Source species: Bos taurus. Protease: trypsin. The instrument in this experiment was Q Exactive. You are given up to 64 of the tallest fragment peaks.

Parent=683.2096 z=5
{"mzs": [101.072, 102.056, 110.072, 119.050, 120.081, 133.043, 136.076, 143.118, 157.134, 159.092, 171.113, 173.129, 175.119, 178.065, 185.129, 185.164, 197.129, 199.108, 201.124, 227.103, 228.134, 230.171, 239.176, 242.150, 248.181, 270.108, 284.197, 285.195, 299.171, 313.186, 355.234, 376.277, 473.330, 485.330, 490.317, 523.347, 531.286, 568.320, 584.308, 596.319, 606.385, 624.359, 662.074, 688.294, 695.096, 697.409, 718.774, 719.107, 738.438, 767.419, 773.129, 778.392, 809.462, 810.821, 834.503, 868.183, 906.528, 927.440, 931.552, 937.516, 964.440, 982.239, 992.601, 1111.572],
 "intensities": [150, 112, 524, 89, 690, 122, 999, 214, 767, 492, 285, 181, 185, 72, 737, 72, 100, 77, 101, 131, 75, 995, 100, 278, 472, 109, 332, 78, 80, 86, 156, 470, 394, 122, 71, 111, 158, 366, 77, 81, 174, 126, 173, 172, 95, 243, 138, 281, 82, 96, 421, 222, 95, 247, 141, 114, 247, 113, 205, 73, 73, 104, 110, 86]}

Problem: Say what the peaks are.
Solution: y(1) 376.277; y(3) 606.385; y(5) 834.503; y(6) 931.552; y(12)++ 992.601; y(12)+++ 662.074; y(13)+++ 695.096; y(14)+++ 718.774; y(15)+++ 773.129; y(16)+++ 810.821; y(18)+++ 868.183; y(19)+++ 906.528; y(22)+++ 982.239; b(2) 185.129; b(3) 284.197; b(4) 355.234; a(2) 157.134; int(VA-CO) 143.118; int(VA) 171.113; int(GAV) 228.134; int(ALG) 242.150; int(ALGA) 313.186; immonium H 110.072; immonium Y 136.076; tag ion 230.171; y(14)+++ isotope 719.107

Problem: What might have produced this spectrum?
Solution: ALVALGAVDTALYAVGGK(+229.16)SHK(+229.16)PLDMVK(+229.16) [almost certain, 99%]